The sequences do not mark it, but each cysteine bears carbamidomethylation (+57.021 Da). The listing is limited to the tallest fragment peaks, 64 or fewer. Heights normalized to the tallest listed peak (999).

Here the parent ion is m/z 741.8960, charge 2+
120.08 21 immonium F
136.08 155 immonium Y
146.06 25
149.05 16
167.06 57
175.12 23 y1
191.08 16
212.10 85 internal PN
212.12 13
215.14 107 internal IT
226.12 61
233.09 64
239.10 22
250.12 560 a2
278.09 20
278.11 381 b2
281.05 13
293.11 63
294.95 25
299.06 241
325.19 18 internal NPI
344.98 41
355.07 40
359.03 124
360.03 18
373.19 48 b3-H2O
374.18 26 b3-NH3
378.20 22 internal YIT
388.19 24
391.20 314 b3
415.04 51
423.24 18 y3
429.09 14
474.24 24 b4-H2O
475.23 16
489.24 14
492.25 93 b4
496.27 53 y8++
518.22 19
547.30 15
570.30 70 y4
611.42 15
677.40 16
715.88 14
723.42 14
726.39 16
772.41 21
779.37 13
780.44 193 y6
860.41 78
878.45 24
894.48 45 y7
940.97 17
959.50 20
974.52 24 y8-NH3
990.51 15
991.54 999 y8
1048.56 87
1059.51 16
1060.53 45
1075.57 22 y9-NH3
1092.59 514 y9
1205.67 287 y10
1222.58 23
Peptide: NYITPNPIFFTR
Posterior probability: 0.99
Competing matches: none
Bond coverage: 8 of 11
Taxon: Homo sapiens
Stretches of unproven order: N1-Y2, P7-I8, F10-T11

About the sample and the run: Sampled organism(s): Homo sapiens. Fragmentation type: HCD.